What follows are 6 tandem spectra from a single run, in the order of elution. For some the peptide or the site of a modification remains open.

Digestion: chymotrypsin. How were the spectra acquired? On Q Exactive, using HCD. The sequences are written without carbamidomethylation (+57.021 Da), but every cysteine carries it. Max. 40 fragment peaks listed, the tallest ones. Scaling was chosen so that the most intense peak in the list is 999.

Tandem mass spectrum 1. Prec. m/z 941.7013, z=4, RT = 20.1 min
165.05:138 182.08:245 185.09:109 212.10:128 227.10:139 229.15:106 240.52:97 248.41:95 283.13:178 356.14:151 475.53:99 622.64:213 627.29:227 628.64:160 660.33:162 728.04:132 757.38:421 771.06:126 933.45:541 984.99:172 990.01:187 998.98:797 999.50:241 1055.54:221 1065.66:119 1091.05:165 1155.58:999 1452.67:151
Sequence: KEKCPGCRIIGVDPEGSILAEPEELNQTEQTTY selected as M+2
Certainty: strong
Residues the ladder does not order: K1-D13, P14-S17, P22-T31
Fragment ions:
mz,ion
182.08,y1+
227.10,internal-PE
283.13,y2+
356.14,internal-EPE
628.64,b17+++
757.38,b13++
933.45,b17-H2O++
990.01,b18-H2O++
998.98,b18++
1055.54,b19++
1091.05,b20++
1155.58,b21++
1452.67,y12+

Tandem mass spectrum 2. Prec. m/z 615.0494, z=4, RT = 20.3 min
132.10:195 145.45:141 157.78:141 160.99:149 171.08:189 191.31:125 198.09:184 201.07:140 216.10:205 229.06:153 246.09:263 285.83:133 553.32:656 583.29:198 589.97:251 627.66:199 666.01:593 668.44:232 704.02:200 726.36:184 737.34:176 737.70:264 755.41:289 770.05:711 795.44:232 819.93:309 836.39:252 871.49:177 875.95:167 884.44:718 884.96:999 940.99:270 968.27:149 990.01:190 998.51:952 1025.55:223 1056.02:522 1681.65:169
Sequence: MNTNDLEESRQLTEEIQRHL selected as M+1
Certainty: very strong
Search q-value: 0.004
Residues the ladder does not order: M1-N2, S9-E14, E15-I16, Q17-H19
Fragment ions:
mz,ion
132.10,y1+
198.09,internal-NT-H2O
216.10,internal-NT
229.06,b2-NH3+
246.09,b2+
553.32,y4+
589.97,y14+++
627.66,y15+++
666.01,y16+++
704.02,y17+++
737.70,y18+++
755.41,y12++
795.44,y6+
819.93,y13++
884.44,y14++
940.99,y15++
998.51,y16++

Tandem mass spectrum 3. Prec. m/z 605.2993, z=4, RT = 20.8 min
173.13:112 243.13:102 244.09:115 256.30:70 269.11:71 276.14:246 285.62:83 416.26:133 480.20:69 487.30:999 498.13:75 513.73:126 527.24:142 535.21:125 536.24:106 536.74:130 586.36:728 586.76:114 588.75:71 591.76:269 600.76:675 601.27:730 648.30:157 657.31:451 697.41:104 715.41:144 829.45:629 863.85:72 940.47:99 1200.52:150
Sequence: HMKEDTESLEIFQNEVARQL selected as M+1
Certainty: strong
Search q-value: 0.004
Residues the ladder does not order: H1-M2, K3-L9, F12-Q13, R18-L20
Fragment ions:
mz,ion
243.13,y2-NH3+
244.09,internal-NE
269.11,b2+
276.14,internal-FQ
416.26,y3+
487.30,y4+
527.24,b9-H2O++
536.24,b9++
536.74,b9++ isotope
586.36,y5+
591.76,b10-H2O++
600.76,b10++
648.30,b11-H2O++
657.31,b11++
697.41,y6-H2O+
715.41,y6+
829.45,y7+
940.47,y8-NH3+
1200.52,b10+

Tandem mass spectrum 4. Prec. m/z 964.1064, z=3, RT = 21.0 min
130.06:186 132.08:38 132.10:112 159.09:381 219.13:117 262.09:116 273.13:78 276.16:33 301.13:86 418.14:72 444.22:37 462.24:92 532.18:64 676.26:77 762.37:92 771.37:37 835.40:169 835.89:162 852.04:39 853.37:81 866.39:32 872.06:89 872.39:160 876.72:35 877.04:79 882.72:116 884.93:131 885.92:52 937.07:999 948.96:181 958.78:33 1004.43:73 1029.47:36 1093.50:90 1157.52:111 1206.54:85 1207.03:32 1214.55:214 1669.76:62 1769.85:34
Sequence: TCGEEVKEAITHSVQVQCEQNWGSL selected as M+1
Certainty: very strong
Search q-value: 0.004
Residues the ladder does not order: T1-C2, G3-V6, K7-A9, I10-V14, C18-E19
Fragment ions:
mz,ion
132.10,y1+
159.09,imm. W
219.13,y2+
262.09,b2+
273.13,internal-NW-CO
276.16,y3+
301.13,internal-NW
418.14,internal-QCE
444.22,y4-H2O+
462.24,y4+
532.18,internal-CEQN
676.26,b6+
762.37,b14-H2O++
771.37,b14++
835.40,b15++
884.93,b16++
948.96,b17++
1004.43,b9+
1093.50,b19++
1157.52,b20++
1214.55,b21++
1669.76,b15+

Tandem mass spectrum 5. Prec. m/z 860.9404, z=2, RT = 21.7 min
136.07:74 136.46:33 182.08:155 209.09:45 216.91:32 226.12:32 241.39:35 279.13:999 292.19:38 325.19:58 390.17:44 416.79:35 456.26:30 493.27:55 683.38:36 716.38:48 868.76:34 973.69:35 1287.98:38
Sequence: QPSSAVVVTWESVAPY selected as M+1
Certainty: weak
Fragment ions:
mz,ion
136.07,imm. Y
182.08,y1+
209.09,b2-NH3+
226.12,b2+
279.13,y2+

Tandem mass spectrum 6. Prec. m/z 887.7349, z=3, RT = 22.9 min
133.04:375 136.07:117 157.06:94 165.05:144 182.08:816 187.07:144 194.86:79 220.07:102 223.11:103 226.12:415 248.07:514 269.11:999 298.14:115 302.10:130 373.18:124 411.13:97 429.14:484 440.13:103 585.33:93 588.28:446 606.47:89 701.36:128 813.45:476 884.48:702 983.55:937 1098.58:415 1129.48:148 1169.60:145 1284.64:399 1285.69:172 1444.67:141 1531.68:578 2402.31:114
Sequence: DSILRVEAVDADCSPQFSQICSY selected as M+1
Certainty: very strong
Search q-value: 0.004
Residues the ladder does not order: D1-R5, V6-E7, P15-I20
Fragment ions:
mz,ion
133.04,imm. C(cam)
136.07,imm. Y
182.08,y1+
187.07,internal-DA
220.07,internal-CS-CO
226.12,internal-PQ
248.07,internal-CS
269.11,y2+
298.14,b3-H2O+
302.10,internal-DAD
373.18,internal-PQF
411.13,y3-H2O+
429.14,y3+
585.33,b5+
588.28,internal-PQFSQ
701.36,internal-PQFSQI
813.45,b7+
884.48,b8+
983.55,b9+
1098.58,b10+
1129.48,y9+
1169.60,b11+
1284.64,b12+
1444.67,b13+
1531.68,b14+